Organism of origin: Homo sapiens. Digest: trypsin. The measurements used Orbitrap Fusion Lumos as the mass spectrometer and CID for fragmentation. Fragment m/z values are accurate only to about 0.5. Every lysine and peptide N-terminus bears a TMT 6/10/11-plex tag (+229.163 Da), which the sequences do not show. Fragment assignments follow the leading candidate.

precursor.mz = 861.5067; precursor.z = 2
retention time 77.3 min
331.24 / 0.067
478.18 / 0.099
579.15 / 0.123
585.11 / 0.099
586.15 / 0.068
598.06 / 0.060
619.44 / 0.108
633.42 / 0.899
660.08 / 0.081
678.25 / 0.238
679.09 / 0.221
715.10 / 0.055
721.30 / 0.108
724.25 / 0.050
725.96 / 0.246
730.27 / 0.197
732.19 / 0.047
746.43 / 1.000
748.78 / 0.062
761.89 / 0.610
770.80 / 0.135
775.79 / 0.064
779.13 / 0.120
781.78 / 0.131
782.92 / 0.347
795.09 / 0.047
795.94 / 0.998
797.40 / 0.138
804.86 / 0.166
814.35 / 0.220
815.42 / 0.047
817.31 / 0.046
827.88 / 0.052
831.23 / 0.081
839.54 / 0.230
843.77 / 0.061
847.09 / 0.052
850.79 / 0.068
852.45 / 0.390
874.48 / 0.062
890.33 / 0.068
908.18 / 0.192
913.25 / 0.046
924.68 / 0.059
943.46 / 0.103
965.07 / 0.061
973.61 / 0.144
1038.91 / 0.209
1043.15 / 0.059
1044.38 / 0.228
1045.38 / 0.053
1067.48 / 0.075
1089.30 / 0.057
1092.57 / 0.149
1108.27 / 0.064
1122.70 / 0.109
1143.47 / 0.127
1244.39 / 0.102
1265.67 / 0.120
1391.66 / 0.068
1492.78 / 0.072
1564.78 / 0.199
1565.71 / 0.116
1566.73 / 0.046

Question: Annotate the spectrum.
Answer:
814.35: y5+
943.46: y6+ +E
1044.38: y7+ +T
1143.47: y8+ +V
1391.66: y10+ +FT
331.24: b1+ +T
478.18: b2+ +F
579.15: b3+ +T
678.25: b4+ +V
779.13: b5+ +T
908.18: b6+ +E
1265.67: b7+ +K
633.42: b7++
746.43: b9++ +PE
795.94: b10++ +V
797.40: y5-NH3+
660.08: b4-H2O+
890.33: b6-H2O+
852.45: parent-H2O++
815.42: y5+ isotope
1045.38: y7+ isotope

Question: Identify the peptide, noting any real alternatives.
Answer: TFTVTEKPEVI
Match confidence: near certain, 99%

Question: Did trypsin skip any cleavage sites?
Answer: None were missed.

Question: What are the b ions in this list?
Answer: b1, b2, b3, b4, b5, b6, b7, b9 and b10.